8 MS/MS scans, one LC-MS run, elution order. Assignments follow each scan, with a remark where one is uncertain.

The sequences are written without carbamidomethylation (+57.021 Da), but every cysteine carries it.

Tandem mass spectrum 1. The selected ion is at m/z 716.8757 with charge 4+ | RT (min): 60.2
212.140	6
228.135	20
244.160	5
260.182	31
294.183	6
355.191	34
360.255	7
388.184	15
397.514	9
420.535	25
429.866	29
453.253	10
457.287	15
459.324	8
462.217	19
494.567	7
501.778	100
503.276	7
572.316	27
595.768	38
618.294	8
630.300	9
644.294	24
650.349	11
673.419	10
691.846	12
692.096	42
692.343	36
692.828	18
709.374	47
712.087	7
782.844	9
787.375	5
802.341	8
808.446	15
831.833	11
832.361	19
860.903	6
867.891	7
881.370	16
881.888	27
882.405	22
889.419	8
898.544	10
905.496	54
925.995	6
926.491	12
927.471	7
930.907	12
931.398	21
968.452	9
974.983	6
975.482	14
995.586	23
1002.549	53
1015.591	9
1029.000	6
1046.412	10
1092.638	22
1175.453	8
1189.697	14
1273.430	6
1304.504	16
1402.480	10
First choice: VISHDR(+6)DS(ph)PPPPPPPPPPPQPQPSLK(+4) [65%]; VIS(ph)HDR(+6)DSPPPPPPPPPPPQPQPSLK(+4) [10%]
Precursor neutral mass: 2863.474 Da
Ion assignments, assuming the first:
212.140	6	n/a
228.135	20	n/a
244.160	5	n/a
260.182	31	n/a
294.183	6	n/a
355.191	34	n/a
360.255	7	n/a
388.184	15	n/a
397.514	9	b10^3
420.535	25	n/a
429.866	29	b11^3
453.253	10	n/a
457.287	15	n/a
459.324	8	n/a
462.217	19	b12^3
494.567	7	b13^3
501.778	100	n/a
503.276	7	n/a
572.316	27	n/a
595.768	38	b10^2
618.294	8	n/a
630.300	9	n/a
644.294	24	b11^2
650.349	11	n/a
673.419	10	y6
691.846	12	n/a
692.096	42	n/a
692.343	36	n/a
692.828	18	b12^2
709.374	47	n/a
712.087	7	n/a
782.844	9	n/a
787.375	5	n/a
802.341	8	n/a
808.446	15	n/a
831.833	11	n/a
832.361	19	n/a
860.903	6	n/a
867.891	7	n/a
881.370	16	n/a
881.888	27	n/a
882.405	22	n/a
889.419	8	n/a
898.544	10	n/a
905.496	54	n/a
925.995	6	n/a
926.491	12	n/a
927.471	7	n/a
930.907	12	n/a
931.398	21	n/a
968.452	9	n/a
974.983	6	b18-18^2
975.482	14	n/a
995.586	23	y9
1002.549	53	n/a
1015.591	9	n/a
1029.000	6	n/a
1046.412	10	n/a
1092.638	22	y10
1175.453	8	n/a
1189.697	14	y11
1273.430	6	n/a
1304.504	16	n/a
1402.480	10	n/a

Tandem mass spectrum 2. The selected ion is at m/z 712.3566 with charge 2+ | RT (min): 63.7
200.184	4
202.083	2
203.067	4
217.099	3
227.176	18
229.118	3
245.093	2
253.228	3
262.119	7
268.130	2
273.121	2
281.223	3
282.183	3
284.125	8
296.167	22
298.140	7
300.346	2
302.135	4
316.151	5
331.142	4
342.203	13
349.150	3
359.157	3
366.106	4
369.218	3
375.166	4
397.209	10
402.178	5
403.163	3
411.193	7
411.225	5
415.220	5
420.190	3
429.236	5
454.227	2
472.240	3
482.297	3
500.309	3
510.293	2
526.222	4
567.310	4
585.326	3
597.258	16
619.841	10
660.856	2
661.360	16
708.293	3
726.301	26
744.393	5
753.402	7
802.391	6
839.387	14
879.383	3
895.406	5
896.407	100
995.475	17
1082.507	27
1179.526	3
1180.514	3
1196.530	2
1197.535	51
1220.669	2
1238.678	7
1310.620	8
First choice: ILDSVGIEADDDR(+6) [99%]
Error: +3.7 ppm; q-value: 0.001; Species: Homo sapiens; Precursor neutral mass: 1422.699 Da
Ion assignments:
200.184	4	n/a
202.083	2	n/a
203.067	4	internal DS
217.099	3	n/a
227.176	18	b2
229.118	3	internal LD
245.093	2	n/a
253.228	3	n/a
262.119	7	n/a
268.130	2	n/a
273.121	2	n/a
281.223	3	n/a
282.183	3	n/a
284.125	8	internal DSV-18
296.167	22	y2
298.140	7	internal LDS-18
300.346	2	n/a
302.135	4	internal DSV
316.151	5	internal LDS
331.142	4	n/a
342.203	13	b3
349.150	3	n/a
359.157	3	internal DSVG
366.106	4	n/a
369.218	3	n/a
375.166	4	n/a
397.209	10	n/a
402.178	5	n/a
403.163	3	n/a
411.193	7	y3
411.225	5	b4-18
415.220	5	internal LDSV
420.190	3	n/a
429.236	5	b4
454.227	2	n/a
472.240	3	n/a
482.297	3	n/a
500.309	3	n/a
510.293	2	b5-18
526.222	4	y4
567.310	4	b6-18
585.326	3	b6
597.258	16	y5
619.841	10	n/a
660.856	2	n/a
661.360	16	n/a
708.293	3	y6-18
726.301	26	y6
744.393	5	n/a
753.402	7	n/a
802.391	6	n/a
839.387	14	y7
879.383	3	y8-17
895.406	5	n/a
896.407	100	y8
995.475	17	y9
1082.507	27	y10
1179.526	3	y11-18
1180.514	3	y11-17
1196.530	2	n/a
1197.535	51	y11
1220.669	2	n/a
1238.678	7	n/a
1310.620	8	y12

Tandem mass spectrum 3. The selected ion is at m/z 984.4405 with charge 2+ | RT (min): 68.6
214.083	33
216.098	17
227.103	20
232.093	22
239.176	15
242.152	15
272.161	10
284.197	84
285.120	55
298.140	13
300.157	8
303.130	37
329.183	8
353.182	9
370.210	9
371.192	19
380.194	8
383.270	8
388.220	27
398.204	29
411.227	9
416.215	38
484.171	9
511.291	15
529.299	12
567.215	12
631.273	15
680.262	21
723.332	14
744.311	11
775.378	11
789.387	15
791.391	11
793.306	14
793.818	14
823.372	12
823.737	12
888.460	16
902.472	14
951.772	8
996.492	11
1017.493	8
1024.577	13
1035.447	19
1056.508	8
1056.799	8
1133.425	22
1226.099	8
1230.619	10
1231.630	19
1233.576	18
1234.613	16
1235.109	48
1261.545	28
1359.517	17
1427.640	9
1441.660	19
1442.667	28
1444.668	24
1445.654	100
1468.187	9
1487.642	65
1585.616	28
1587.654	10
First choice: ALVVPEPEPDSDS(ph)NQER(+6) [55%]; ALVVPEPEPDS(ph)DSNQER(+6) [30%]
Precursor neutral mass: 1966.866 Da
Ion assignments, assuming the first:
214.083	33	n/a
216.098	17	n/a
227.103	20	n/a
232.093	22	n/a
239.176	15	n/a
242.152	15	n/a
272.161	10	n/a
284.197	84	b3
285.120	55	n/a
298.140	13	n/a
300.157	8	n/a
303.130	37	n/a
329.183	8	n/a
353.182	9	n/a
370.210	9	n/a
371.192	19	n/a
380.194	8	n/a
383.270	8	b4
388.220	27	n/a
398.204	29	n/a
411.227	9	n/a
416.215	38	n/a
484.171	9	n/a
511.291	15	n/a
529.299	12	n/a
567.215	12	y9^2
631.273	15	y11-98^2
680.262	21	y11^2
723.332	14	n/a
744.311	11	n/a
775.378	11	n/a
789.387	15	n/a
791.391	11	n/a
793.306	14	y13^2
793.818	14	n/a
823.372	12	y7-98
823.737	12	n/a
888.460	16	n/a
902.472	14	n/a
951.772	8	n/a
996.492	11	n/a
1017.493	8	n/a
1024.577	13	n/a
1035.447	19	y9-98
1056.508	8	n/a
1056.799	8	n/a
1133.425	22	y9
1226.099	8	n/a
1230.619	10	n/a
1231.630	19	n/a
1233.576	18	n/a
1234.613	16	n/a
1235.109	48	n/a
1261.545	28	y11-98
1359.517	17	y11
1427.640	9	n/a
1441.660	19	n/a
1442.667	28	n/a
1444.668	24	n/a
1445.654	100	n/a
1468.187	9	n/a
1487.642	65	y13-98
1585.616	28	y13
1587.654	10	n/a

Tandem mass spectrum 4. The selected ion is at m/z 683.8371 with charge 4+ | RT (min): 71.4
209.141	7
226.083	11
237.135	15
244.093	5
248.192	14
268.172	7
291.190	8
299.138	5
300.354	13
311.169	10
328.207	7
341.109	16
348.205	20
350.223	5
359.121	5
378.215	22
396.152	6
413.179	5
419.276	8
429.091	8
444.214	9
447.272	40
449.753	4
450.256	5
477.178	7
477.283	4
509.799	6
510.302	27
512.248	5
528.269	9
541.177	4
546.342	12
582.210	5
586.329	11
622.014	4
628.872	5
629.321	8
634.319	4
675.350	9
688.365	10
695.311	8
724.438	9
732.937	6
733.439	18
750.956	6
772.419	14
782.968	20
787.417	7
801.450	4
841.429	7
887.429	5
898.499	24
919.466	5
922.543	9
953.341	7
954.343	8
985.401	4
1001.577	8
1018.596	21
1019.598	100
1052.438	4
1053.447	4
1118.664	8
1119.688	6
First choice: ENDMS(ph)PSNNVVPIHVPPTTENK(+4)PK(+4) [60%]; ENDMSPS(ph)NNVVPIHVPPTTENK(+4)PK(+4) [25%]
Species: Homo sapiens; Precursor neutral mass: 2731.319 Da
Ion assignments, assuming the first:
209.141	7	n/a
226.083	11	b2-18
237.135	15	n/a
244.093	5	b2
248.192	14	y2
268.172	7	n/a
291.190	8	n/a
299.138	5	n/a
300.354	13	n/a
311.169	10	n/a
328.207	7	n/a
341.109	16	b3-18
348.205	20	internal PIH
350.223	5	n/a
359.121	5	b3
378.215	22	n/a
396.152	6	n/a
413.179	5	internal PSNN
419.276	8	n/a
429.091	8	n/a
444.214	9	n/a
447.272	40	internal VPIH
449.753	4	n/a
450.256	5	n/a
477.178	7	n/a
477.283	4	n/a
509.799	6	n/a
510.302	27	y9^2
512.248	5	internal PSNNV
528.269	9	n/a
541.177	4	n/a
546.342	12	n/a
582.210	5	n/a
586.329	11	n/a
622.014	4	n/a
628.872	5	n/a
629.321	8	n/a
634.319	4	n/a
675.350	9	n/a
688.365	10	n/a
695.311	8	n/a
724.438	9	y6
732.937	6	n/a
733.439	18	y13^2
750.956	6	n/a
772.419	14	n/a
782.968	20	y14^2
787.417	7	n/a
801.450	4	n/a
841.429	7	n/a
887.429	5	n/a
898.499	24	n/a
919.466	5	n/a
922.543	9	y8
953.341	7	n/a
954.343	8	n/a
985.401	4	n/a
1001.577	8	n/a
1018.596	21	n/a
1019.598	100	y9
1052.438	4	n/a
1053.447	4	n/a
1118.664	8	y10
1119.688	6	n/a

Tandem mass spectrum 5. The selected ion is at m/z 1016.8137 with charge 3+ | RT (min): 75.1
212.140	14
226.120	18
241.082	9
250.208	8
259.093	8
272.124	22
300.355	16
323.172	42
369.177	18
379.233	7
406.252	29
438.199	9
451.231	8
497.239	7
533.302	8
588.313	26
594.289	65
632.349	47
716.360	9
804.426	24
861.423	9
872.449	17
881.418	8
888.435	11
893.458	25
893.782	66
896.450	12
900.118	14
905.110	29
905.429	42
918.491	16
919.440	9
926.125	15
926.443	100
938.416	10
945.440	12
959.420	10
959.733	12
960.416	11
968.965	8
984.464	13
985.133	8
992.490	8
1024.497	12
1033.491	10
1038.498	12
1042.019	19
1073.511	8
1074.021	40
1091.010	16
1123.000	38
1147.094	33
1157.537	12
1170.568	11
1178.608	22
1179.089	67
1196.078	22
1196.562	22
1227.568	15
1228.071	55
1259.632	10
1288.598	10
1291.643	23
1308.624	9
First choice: VGDPPQPLPEEPM(ox)EVQGAER(+6)AS(ph)PEPQR(+6) [90%]
Error: +3.1 ppm; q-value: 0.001; Species: Homo sapiens; Precursor neutral mass: 3047.419 Da
Ion assignments:
212.140	14	n/a
226.120	18	n/a
241.082	9	n/a
250.208	8	n/a
259.093	8	n/a
272.124	22	b3
300.355	16	n/a
323.172	42	internal PPQ
369.177	18	b4
379.233	7	n/a
406.252	29	y3
438.199	9	internal DPPQ
451.231	8	n/a
497.239	7	n/a
533.302	8	n/a
588.313	26	n/a
594.289	65	b6
632.349	47	y5
716.360	9	n/a
804.426	24	b8
861.423	9	n/a
872.449	17	n/a
881.418	8	n/a
888.435	11	n/a
893.458	25	n/a
893.782	66	n/a
896.450	12	y16-98^2
900.118	14	n/a
905.110	29	n/a
905.429	42	n/a
918.491	16	n/a
919.440	9	n/a
926.125	15	n/a
926.443	100	y24^3
938.416	10	n/a
945.440	12	y16^2
959.420	10	n/a
959.733	12	n/a
960.416	11	n/a
968.965	8	n/a
984.464	13	n/a
985.133	8	n/a
992.490	8	n/a
1024.497	12	n/a
1033.491	10	n/a
1038.498	12	n/a
1042.019	19	n/a
1073.511	8	n/a
1074.021	40	y19-98^2
1091.010	16	y19-64^2
1123.000	38	y19^2
1147.094	33	n/a
1157.537	12	n/a
1170.568	11	n/a
1178.608	22	n/a
1179.089	67	y21-98^2
1196.078	22	y21-64^2
1196.562	22	n/a
1227.568	15	n/a
1228.071	55	y21^2
1259.632	10	n/a
1288.598	10	n/a
1291.643	23	y23-98^2
1308.624	9	n/a

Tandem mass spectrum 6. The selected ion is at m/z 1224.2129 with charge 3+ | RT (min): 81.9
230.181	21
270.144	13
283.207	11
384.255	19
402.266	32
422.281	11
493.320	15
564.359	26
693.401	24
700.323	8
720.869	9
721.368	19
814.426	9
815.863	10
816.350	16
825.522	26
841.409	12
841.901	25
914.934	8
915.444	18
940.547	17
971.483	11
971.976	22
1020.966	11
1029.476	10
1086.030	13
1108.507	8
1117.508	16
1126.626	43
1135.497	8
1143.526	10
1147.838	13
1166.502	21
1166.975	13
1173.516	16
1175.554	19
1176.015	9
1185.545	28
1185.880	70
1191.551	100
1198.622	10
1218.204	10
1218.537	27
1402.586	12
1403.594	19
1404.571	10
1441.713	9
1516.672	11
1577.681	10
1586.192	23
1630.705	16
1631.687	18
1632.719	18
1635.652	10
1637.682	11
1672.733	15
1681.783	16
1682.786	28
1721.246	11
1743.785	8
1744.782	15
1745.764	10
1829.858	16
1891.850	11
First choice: unidentified
Precursor neutral mass: 3669.617 Da

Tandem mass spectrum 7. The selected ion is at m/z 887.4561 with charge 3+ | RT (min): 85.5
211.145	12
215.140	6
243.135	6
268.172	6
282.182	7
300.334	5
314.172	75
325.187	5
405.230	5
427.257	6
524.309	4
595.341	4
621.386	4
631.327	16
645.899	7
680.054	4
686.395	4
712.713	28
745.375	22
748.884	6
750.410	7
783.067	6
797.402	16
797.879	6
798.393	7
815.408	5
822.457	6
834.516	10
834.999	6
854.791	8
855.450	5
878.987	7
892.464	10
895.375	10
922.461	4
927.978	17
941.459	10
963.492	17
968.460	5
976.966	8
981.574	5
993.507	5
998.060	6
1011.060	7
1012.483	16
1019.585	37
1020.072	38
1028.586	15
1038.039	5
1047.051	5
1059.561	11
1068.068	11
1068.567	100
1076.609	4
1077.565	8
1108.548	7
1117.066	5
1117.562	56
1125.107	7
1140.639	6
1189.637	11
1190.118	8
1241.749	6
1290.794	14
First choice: ALELPLAASSIPR(+6)PR(+6)T(ph)PS(ph)PESHR(+6) [98%]
Error: +3.1 ppm; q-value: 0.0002; Species: Homo sapiens; Precursor neutral mass: 2659.346 Da
Ion assignments:
211.145	12	internal LP
215.140	6	internal LE-28
243.135	6	internal LE
268.172	6	n/a
282.182	7	internal PLA
300.334	5	n/a
314.172	75	b3
325.187	5	n/a
405.230	5	y3
427.257	6	b4
524.309	4	b5
595.341	4	n/a
621.386	4	n/a
631.327	16	y5
645.899	7	n/a
680.054	4	n/a
686.395	4	n/a
712.713	28	n/a
745.375	22	n/a
748.884	6	y12-98^2
750.410	7	n/a
783.067	6	y20^3
797.402	16	y7-98
797.879	6	y12^2
798.393	7	n/a
815.408	5	n/a
822.457	6	n/a
834.516	10	b16-98^2
834.999	6	n/a
854.791	8	parent-98^3
855.450	5	n/a
878.987	7	n/a
892.464	10	y15-98^2
895.375	10	y7
922.461	4	n/a
927.978	17	y16-98^2
941.459	10	y15^2
963.492	17	y17-98^2
968.460	5	y16-17^2
976.966	8	y16^2
981.574	5	n/a
993.507	5	n/a
998.060	6	n/a
1011.060	7	n/a
1012.483	16	y17^2
1019.585	37	n/a
1020.072	38	n/a
1028.586	15	n/a
1038.039	5	n/a
1047.051	5	n/a
1059.561	11	n/a
1068.068	11	n/a
1068.567	100	y19-98^2
1076.609	4	n/a
1077.565	8	n/a
1108.548	7	y19-18^2
1117.066	5	n/a
1117.562	56	y19^2
1125.107	7	y20-98^2
1140.639	6	n/a
1189.637	11	y21-98^2
1190.118	8	n/a
1241.749	6	n/a
1290.794	14	n/a

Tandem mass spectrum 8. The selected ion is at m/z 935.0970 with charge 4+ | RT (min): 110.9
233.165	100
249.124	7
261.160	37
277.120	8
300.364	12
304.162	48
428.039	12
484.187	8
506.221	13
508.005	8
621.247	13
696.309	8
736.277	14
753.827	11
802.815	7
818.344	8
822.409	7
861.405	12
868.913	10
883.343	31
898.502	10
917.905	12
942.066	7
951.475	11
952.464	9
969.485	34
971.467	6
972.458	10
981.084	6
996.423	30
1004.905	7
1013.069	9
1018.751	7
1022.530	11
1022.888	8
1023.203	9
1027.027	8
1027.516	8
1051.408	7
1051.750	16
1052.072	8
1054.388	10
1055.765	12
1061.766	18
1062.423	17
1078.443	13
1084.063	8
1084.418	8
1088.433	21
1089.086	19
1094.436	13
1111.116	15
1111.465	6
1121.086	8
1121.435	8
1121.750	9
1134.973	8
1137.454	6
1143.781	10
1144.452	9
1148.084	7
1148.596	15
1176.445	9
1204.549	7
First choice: LFEDDDS(ph)NEKLFDEEEDS(ph)S(ph)EKLFDDSDER [70%]
Precursor neutral mass: 3736.359 Da
Ion assignments:
233.165	100	a2
249.124	7	n/a
261.160	37	b2
277.120	8	n/a
300.364	12	n/a
304.162	48	y2
428.039	12	n/a
484.187	8	n/a
506.221	13	y4
508.005	8	n/a
621.247	13	y5
696.309	8	n/a
736.277	14	y6
753.827	11	n/a
802.815	7	y13-98^2
818.344	8	n/a
822.409	7	n/a
861.405	12	n/a
868.913	10	n/a
883.343	31	y7
898.502	10	n/a
917.905	12	n/a
942.066	7	n/a
951.475	11	n/a
952.464	9	n/a
969.485	34	n/a
971.467	6	n/a
972.458	10	n/a
981.084	6	n/a
996.423	30	y8
1004.905	7	n/a
1013.069	9	n/a
1018.751	7	n/a
1022.530	11	n/a
1022.888	8	n/a
1023.203	9	n/a
1027.027	8	n/a
1027.516	8	n/a
1051.408	7	n/a
1051.750	16	n/a
1052.072	8	n/a
1054.388	10	n/a
1055.765	12	n/a
1061.766	18	n/a
1062.423	17	n/a
1078.443	13	n/a
1084.063	8	n/a
1084.418	8	n/a
1088.433	21	n/a
1089.086	19	n/a
1094.436	13	n/a
1111.116	15	n/a
1111.465	6	n/a
1121.086	8	n/a
1121.435	8	n/a
1121.750	9	n/a
1134.973	8	n/a
1137.454	6	n/a
1143.781	10	n/a
1144.452	9	n/a
1148.084	7	n/a
1148.596	15	n/a
1176.445	9	n/a
1204.549	7	n/a

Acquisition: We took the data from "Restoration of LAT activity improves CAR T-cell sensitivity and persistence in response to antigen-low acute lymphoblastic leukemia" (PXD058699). The sample originates from Homo sapiens. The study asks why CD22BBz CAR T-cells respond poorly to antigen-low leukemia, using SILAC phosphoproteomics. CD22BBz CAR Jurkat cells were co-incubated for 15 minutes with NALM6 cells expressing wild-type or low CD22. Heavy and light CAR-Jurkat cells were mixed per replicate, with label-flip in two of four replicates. Sample conditions: strain: Jurkat (CD22BBz CAR clone) co-incubated with NALM6; material: cells; time: 15 min co-incubation; extract: phosphopeptides (TiO2 and Fe-NTA enrichment); fraction: high pH fraction 11. Protein digestion was performed with trypsin. Mass spectrometer: Q Exactive HF-X. Fragmentation method: HCD.